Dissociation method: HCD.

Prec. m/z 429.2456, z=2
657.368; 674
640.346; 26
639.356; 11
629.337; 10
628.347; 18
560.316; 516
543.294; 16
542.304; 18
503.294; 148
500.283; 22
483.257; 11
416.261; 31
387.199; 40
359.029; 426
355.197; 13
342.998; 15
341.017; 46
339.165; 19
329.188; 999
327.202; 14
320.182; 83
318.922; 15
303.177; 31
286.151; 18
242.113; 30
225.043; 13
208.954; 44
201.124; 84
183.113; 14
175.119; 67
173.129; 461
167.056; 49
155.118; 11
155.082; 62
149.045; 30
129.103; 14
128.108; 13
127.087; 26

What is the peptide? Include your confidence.
SLPGSLQR, secure

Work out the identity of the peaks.
internal PG-CO = 127.087, internal PG = 155.082, a2 = 173.129, y1 = 175.119, b2-H2O = 183.113, b2 = 201.124, internal PGS = 242.113, y2-NH3 = 286.151, y2 = 303.177, y6-H2O 2+ = 320.182, a4 = 327.202, y6 2+ = 329.188, b4 = 355.197, y3 = 416.261, internal PGSLQ = 483.257, y4 = 503.294, y5-H2O = 542.304, y5-NH3 = 543.294, y5 = 560.316, y6-H2O = 639.356, y6-NH3 = 640.346, y6 = 657.368

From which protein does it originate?
CLIP-associating protein 2 (CLASP2, O75122), residues 360 to 367.

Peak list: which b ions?
b2 and b4.

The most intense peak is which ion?
m/z 329.188 is identified as y6 2+, representing the last 6 residues (PGSLQR), charge 2+.

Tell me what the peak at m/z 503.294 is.
The ion observed at m/z 503.294 is y4. It represents the last 4 residues (SLQR), charge 1+.